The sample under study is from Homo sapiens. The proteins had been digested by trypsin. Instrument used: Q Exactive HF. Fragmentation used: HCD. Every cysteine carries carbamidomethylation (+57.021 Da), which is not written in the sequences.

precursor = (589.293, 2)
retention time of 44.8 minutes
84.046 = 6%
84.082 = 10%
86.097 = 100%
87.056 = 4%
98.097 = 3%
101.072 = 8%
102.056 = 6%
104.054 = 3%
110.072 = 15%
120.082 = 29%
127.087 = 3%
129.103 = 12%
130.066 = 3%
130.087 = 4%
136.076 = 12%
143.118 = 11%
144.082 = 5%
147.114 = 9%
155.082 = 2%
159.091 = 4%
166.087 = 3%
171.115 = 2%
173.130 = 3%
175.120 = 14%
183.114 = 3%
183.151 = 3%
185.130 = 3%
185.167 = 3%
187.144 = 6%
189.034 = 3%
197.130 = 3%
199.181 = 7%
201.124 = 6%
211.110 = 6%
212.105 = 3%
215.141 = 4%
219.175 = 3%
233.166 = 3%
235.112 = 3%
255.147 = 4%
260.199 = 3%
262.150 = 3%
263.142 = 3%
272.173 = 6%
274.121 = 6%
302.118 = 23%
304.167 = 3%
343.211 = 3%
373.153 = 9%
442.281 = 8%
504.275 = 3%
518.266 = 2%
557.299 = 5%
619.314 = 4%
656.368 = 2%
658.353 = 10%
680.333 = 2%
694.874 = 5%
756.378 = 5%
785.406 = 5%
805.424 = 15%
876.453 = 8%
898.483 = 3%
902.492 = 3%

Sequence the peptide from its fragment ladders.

Precursor (2+) at m/z 589.293: neutral mass 1176.571 Da.

Starting from water plus a proton (19.018), the y series reads from the C-terminus:
y1 175.120: +156.102 = R
y2 272.173: +97.053 = P
y3 343.211: +71.038 = A
y4 442.281: +99.070 = V
y5 557.299: +115.018 = D
y6 658.353: +101.054 = T
y7 805.424: +147.071 = F
y8 876.453: +71.029 = A
MH+ exceeds the last y ion by 301.13, corresponding to possibly D + W

b series (read from the N-terminus; start 1.007, a proton):
b1 189.034: +188.027 = C(+57.02) with the terminal +27.99
b2 302.118: +113.084 = L/I
b3 373.153: +71.035 = A

matched_peptide = (+27.99)-CLAFTDVAPR; calculated_mass = 1176.560 Da. The ladders do not distinguish L from I.

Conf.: 90%
Assignments:
| m/z | ion |
|---|---|
| 175.120 | y1 |
| 272.173 | y2 |
| 343.211 | y3 |
| 442.281 | y4 |
| 557.299 | y5 |
| 658.353 | y6 |
| 805.424 | y7 |
| 876.453 | y8 |
| 189.034 | b1 |
| 302.118 | b2 |
| 373.153 | b3 |
| 255.147 | y2-NH3 |
| 274.121 | a2 |
| 143.118 | internal VA-CO |
| 171.115 | internal VA |
| 185.130 | internal LA |
| 86.097 | Imm-L/I |
| 120.082 | Imm-F |